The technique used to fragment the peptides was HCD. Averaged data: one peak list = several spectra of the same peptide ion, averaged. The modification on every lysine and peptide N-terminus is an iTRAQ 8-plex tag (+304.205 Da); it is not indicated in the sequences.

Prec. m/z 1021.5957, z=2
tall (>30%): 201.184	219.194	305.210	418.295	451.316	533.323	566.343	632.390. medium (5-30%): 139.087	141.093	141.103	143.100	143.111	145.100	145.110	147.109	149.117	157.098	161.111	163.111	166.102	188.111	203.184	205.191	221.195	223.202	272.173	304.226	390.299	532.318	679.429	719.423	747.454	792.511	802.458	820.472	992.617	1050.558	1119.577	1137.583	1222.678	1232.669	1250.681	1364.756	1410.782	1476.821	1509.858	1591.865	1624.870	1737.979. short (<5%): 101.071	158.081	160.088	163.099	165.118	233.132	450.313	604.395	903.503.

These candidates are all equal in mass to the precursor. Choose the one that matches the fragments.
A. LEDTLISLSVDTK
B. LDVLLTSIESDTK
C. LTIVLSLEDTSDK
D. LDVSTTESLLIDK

(D)
Match counts for b and y ions: 4 for A, 8 for B, 7 for C and 18 for D.

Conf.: confident
Peaks accounted for:
305.21 → intact tag
390.30 → a1
418.30 → b1
451.32 → y1
533.32 → b2
566.34 → y2
604.40 → a3
632.39 → b3
679.43 → y3
719.42 → b4
792.51 → y4
802.46 → b5-18
820.47 → b5
903.50 → b6-18
992.62 → y6
1050.56 → b7
1119.58 → b8-18
1137.58 → b8
1222.68 → a9
1232.67 → b9-18
1250.68 → b9
1410.78 → y10
1476.82 → b11
1509.86 → y11
1591.87 → b12
1624.87 → y12